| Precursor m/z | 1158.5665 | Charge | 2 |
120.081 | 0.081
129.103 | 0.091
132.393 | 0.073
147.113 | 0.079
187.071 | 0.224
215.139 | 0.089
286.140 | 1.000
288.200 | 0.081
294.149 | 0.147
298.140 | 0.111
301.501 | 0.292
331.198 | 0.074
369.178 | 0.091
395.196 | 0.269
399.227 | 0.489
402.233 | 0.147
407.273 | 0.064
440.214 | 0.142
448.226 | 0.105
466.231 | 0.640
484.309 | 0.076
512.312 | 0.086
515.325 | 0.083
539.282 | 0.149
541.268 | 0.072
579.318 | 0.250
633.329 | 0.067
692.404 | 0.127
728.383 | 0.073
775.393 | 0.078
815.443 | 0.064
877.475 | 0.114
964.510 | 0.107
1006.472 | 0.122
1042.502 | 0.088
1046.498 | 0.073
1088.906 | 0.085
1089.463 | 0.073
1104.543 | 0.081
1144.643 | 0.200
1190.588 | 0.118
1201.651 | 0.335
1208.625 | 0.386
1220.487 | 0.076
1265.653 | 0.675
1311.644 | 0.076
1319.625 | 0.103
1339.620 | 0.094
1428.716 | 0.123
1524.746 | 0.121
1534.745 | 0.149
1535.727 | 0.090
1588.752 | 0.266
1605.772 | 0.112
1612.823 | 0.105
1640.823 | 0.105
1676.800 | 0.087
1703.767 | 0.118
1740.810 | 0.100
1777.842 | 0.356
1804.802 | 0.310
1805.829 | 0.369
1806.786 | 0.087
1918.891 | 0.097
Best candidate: GEVLLTDC(+57.02)YGPFSGQLIATM(+15.99)K - 99%
PTMs: carbamidomethylation on C8 and oxidation on M20 | Elemental formula: C102H162N24O33S2 | Monoisotopic mass: 2315.1178 Da | Matched intensity: 62% | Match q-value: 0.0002 | Observed mass: 2315.118 Da
Fragment annotation:
120.08	immonium F
129.10	y1-H2O
147.11	y1
187.07	b2
215.14	LT internal
286.14	b3
294.15	y2
331.20	y3-CH4SO
395.20	y3
399.23	b4
402.23	y4-CH4SO
448.23	y4-H2O
466.23	y4
484.31	a5
512.31	b5
579.32	y5
633.33	y12^2
692.40	y6
728.38	b7
877.48	y8
964.51	y9
1201.65	y12-CH4SO
1208.63	y11
1265.65	y12
1428.72	y13
1524.75	y14-CH4SO
1588.75	y14
1703.77	y15
1804.80	y16

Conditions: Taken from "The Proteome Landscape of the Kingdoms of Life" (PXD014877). Sample conditions: organism: Gallus gallus; fraction: high-pH fraction 7. Peptides were produced with trypsin as the protease. Acquisition: HCD on Q Exactive.